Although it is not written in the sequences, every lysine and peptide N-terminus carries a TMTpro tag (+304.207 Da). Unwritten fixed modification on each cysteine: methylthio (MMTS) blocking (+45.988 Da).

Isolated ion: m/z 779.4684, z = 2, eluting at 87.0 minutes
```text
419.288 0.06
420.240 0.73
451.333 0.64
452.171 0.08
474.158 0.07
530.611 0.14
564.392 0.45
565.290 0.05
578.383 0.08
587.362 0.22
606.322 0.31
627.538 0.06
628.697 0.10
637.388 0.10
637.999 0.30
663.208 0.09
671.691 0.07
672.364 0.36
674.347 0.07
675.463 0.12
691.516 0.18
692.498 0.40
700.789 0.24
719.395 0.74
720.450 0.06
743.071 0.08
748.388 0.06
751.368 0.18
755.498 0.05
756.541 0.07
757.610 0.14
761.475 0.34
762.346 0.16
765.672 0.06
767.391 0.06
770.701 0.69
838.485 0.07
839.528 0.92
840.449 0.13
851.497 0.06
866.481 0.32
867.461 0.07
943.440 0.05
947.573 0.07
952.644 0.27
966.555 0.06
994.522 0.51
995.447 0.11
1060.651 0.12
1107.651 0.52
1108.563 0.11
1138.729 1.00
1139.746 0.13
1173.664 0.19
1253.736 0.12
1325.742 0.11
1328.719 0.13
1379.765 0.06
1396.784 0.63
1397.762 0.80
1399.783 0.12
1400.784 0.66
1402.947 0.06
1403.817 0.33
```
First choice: DWIFQLK
Chance of being right: 0.99
Other contenders: nothing close
Chemical formula: C63[13C]14H118N12[15N]4O17; Mass error: +0.7 ppm; Matched intensity: 43%; From protein: Netrin receptor UNC5B (UNC5B, Q8IZJ1); Protein positions: 632-638; Protein's organism: Homo sapiens; Residues the ladder does not order: none
Assigned peaks:
451.33 → y1
564.39 → y2
839.53 → y4
952.64 → y5
1138.73 → y6
420.24 → b1
606.32 → b2
719.40 → b3
866.48 → b4
994.52 → b5
1107.65 → b6
838.49 → a4
1139.75 → y6 iso1

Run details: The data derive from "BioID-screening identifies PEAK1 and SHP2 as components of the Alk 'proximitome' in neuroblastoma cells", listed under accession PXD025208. The sample was obtained from Homo sapiens. Protease: trypsin. Fragment spectra were generated by CID and measured on Orbitrap Fusion Lumos.